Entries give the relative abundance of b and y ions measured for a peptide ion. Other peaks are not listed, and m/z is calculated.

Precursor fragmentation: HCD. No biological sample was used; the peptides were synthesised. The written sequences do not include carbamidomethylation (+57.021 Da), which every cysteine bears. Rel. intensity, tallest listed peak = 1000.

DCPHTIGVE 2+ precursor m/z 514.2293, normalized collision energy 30
[148.0604,1000] "y1"
[247.1288,120] "y2"
[276.0649,190] "b2"
[304.1503,130] "y3"
[391.1685,60] "b7²⁺"
[417.2344,70] "y4"
[510.1765,80] "b4"
[518.2820,20] "y5"
[611.2242,170] "b5"
[724.3083,70] "b6"
[752.3937,380] "y7"
[781.3298,690] "b7"
[880.3982,300] "b8"

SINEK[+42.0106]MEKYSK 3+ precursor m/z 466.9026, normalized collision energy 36
[147.1128,660] "y1"
[199.1077,100] "y3²⁺"
[201.1234,450] "b2"
[234.1448,840] "y2"
[315.1663,20] "b3"
[393.1967,30] "y6²⁺"
[397.2082,710] "y3"
[478.2495,340] "y7²⁺"
[525.3031,490] "y4"
[542.7708,130] "y8²⁺"
[599.7922,290] "y9²⁺"
[654.3457,520] "y5"
[785.3862,1000] "y6"
[955.4918,550] "y7"
[1084.5343,70] "y8"

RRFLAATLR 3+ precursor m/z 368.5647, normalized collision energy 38
[157.1084,410] "b2²⁺"
[175.1190,1000] "y1"
[230.6426,90] "b3²⁺"
[287.1846,50] "b4²⁺"
[288.2030,250] "y2"
[313.2095,40] "b2"
[322.7081,180] "y6²⁺"
[358.2217,230] "b6²⁺"
[389.2507,430] "y3"
[408.7456,160] "b7²⁺"
[460.2878,680] "y4"
[465.2876,30] "b8²⁺"
[474.2929,70] "y8²⁺"
[531.3250,730] "y5"
[573.3620,40] "b4"
[644.3991,160] "b5"
[715.4362,40] "b6"
[791.4774,100] "y7"